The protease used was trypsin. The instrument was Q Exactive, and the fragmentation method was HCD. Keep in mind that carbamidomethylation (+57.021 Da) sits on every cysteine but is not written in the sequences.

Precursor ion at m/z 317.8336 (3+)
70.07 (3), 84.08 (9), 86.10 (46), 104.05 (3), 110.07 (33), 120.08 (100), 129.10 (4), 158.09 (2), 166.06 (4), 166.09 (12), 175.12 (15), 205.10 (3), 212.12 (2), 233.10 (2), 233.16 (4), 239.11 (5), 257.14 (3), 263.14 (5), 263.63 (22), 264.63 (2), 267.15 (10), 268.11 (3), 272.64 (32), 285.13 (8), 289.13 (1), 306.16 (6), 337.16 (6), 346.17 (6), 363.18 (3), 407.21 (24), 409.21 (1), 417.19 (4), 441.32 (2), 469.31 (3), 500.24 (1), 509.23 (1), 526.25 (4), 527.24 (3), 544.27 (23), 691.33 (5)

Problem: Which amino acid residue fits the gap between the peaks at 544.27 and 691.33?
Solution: The gap is 147.06, which matches phenylalanine (F), residue mass 147.07.

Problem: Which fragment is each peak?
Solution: 86.10: imm. L/I | 104.05: imm. M | 110.07: imm. H | 120.08: imm. F | 158.09: y1-NH3 | 175.12: y1 | 205.10: int(TM-CO) | 233.10: int(TM) | 233.16: a2 | 239.11: int(HT) | 257.14: int(FH-CO) | 263.63: y4-H2O²⁺ | 272.64: y4²⁺ | 285.13: int(FH) | 289.13: y2-NH3 | 306.16: y2 | 337.16: y5-H2O²⁺ | 346.17: y5²⁺ | 407.21: y3 | 526.25: y4-H2O | 527.24: y4-NH3 | 544.27: y4 | 691.33: y5

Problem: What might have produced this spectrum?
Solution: LFFHTMR
Probability: 99%